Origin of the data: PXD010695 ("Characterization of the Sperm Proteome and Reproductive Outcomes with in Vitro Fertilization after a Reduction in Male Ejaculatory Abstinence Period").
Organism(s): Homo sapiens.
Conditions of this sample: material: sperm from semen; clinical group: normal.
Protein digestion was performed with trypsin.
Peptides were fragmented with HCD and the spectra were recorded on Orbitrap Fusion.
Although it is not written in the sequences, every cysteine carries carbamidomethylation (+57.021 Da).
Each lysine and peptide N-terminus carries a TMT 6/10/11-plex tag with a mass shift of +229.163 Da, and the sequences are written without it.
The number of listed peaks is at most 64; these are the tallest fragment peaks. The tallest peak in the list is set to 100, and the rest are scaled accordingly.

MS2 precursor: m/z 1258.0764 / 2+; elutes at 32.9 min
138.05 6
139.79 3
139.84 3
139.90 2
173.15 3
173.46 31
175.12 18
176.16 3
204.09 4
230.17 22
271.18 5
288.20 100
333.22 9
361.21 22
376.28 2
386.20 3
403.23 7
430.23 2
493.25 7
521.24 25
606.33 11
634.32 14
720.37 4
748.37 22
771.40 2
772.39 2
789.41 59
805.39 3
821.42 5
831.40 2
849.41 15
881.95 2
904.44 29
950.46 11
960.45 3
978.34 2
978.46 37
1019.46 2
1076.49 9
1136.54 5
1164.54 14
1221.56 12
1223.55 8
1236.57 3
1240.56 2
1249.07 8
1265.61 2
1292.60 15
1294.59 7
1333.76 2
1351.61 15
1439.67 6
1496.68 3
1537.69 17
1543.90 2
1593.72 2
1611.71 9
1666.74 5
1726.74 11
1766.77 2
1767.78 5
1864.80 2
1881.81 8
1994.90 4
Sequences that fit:
#1 MCINTEWGAFGDDGSLEDIR, confident
Mods: only the fixed ones
Elemental formula: C104[13C]4H164N27[15N]O37S2
Calculated mass: 2514.1358 Da
Mass error: +1.0 ppm
Intensity explained: 88%
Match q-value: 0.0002
Protein: Hexokinase-1 (HK1, P19367)
Location: 255-274
Measured neutral mass: 2514.138 Da
Explained peaks: [(175.12, "y1"), (230.17, "cleaved tag"), (271.18, "y2-NH3"), (288.20, "y2"), (333.22, "a1"), (361.21, "b1"), (386.20, "y3-NH3"), (403.23, "y3"), (493.25, "a2"), (521.24, "b2"), (606.33, "a3"), (634.32, "b3"), (720.37, "a4"), (748.37, "b4"), (771.40, "y7-H2O"), (772.39, "y7-NH3"), (789.41, "y7"), (821.42, "a5"), (831.40, "b5-H2O"), (849.41, "b5"), (904.44, "y8"), (950.46, "a6"), (960.45, "b6-H2O"), (978.46, "b6"), (1019.46, "y9"), (1076.49, "y10"), (1136.54, "a7"), (1164.54, "b7"), (1221.56, "b8"), (1223.55, "y11"), (1249.07, "parent-H2O++"), (1292.60, "b9"), (1294.59, "y12"), (1351.61, "y13"), (1439.67, "b10"), (1496.68, "b11"), (1537.69, "y14"), (1611.71, "b12"), (1666.74, "y15"), (1726.74, "b13"), (1767.78, "y16"), (1864.80, "y17-NH3"), (1881.81, "y17"), (1994.90, "y18")]